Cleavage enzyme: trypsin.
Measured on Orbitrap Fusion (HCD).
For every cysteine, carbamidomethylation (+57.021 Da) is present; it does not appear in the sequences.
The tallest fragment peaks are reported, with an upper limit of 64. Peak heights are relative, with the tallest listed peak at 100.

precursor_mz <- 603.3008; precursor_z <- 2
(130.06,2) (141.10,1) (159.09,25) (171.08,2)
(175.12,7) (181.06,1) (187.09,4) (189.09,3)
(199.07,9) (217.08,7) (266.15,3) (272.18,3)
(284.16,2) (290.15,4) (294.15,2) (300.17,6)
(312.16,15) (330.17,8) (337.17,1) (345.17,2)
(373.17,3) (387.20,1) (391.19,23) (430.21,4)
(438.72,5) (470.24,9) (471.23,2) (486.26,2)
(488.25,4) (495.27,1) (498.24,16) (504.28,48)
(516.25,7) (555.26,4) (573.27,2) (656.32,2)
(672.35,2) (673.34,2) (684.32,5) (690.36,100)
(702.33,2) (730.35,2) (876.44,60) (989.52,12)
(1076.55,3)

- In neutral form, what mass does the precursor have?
  Taking the proton mass 1.00728 off the m/z and then multiplying by 2 gives 1204.587 Da.

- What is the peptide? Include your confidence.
  #1 ESLWWLTDR (99%)

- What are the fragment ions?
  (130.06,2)[?] (141.10,1)[?] (159.09,25)[imm. W] (171.08,2)[?]
(175.12,7)[y1] (181.06,1)[?] (187.09,4)[?] (189.09,3)[a2]
(199.07,9)[b2-H2O] (217.08,7)[b2] (266.15,3)[?] (272.18,3)[int(LW-CO)]
(284.16,2)[?] (290.15,4)[y2] (294.15,2)[?] (300.17,6)[int(LW)]
(312.16,15)[b3-H2O] (330.17,8)[b3] (337.17,1)[y5-NH3²⁺] (345.17,2)[int(WW-CO)]
(373.17,3)[int(WW)] (387.20,1)[int(SLW)] (391.19,23)[y3] (430.21,4)[y6-NH3²⁺]
(438.72,5)[y6²⁺] (470.24,9)[?] (471.23,2)[?] (486.26,2)[?]
(488.25,4)[a4] (495.27,1)[y7²⁺] (498.24,16)[b4-H2O] (504.28,48)[y4]
(516.25,7)[b4] (555.26,4)[?] (573.27,2)[?] (656.32,2)[?]
(672.35,2)[y5-H2O] (673.34,2)[y5-NH3] (684.32,5)[b5-H2O] (690.36,100)[y5]
(702.33,2)[b5] (730.35,2)[?] (876.44,60)[y6] (989.52,12)[y7]
(1076.55,3)[y8]